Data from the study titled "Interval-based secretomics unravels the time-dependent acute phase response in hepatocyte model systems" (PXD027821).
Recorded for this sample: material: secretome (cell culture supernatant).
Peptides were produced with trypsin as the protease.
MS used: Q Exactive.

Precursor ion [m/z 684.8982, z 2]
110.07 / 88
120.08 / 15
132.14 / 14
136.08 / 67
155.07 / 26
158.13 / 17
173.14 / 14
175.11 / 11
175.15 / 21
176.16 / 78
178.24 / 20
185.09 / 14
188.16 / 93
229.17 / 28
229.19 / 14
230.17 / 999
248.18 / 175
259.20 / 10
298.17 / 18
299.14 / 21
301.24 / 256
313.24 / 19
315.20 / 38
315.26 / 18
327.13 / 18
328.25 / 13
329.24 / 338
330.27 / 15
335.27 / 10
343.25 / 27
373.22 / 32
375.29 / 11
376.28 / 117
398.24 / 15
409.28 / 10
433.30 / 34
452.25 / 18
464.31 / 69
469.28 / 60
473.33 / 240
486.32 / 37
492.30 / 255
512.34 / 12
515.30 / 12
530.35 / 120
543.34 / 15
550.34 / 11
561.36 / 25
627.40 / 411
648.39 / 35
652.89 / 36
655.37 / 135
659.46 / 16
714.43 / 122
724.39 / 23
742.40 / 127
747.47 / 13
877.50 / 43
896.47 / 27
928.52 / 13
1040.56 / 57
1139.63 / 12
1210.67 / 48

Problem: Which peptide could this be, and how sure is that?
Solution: (tmt)-VYYSPGPK(tmt)
Chance of being right: 99%

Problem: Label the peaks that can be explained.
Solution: 230.17 [cleaved tag], 627.40 [y4+], 329.24 [b1+], 301.24 [a1+], 492.30 [b2+], 473.33 [y2+], 655.37 [b3+], 742.40 [b4+], 714.43 [y5+], 530.35 [y3+], 376.28 [y1+], 464.31 [a2+], 136.08 [imm(Y)], 1040.56 [y7+], 877.50 [y6+], 896.47 [b6+], 724.39 [b4-H2O+], 299.14 [int(YY-CO)], 327.13 [int(YY)], 185.09 [int(SP)], 512.34 [y3-H2O+]

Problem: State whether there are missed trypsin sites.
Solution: No, none.

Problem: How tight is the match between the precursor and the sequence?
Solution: Compared with the calculated m/z (684.9000), the error amounts to -2.7 ppm.

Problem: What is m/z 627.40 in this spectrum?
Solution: The signal at m/z 627.40 is annotated y4+: the last 4 residues (PGPK), charge 1+.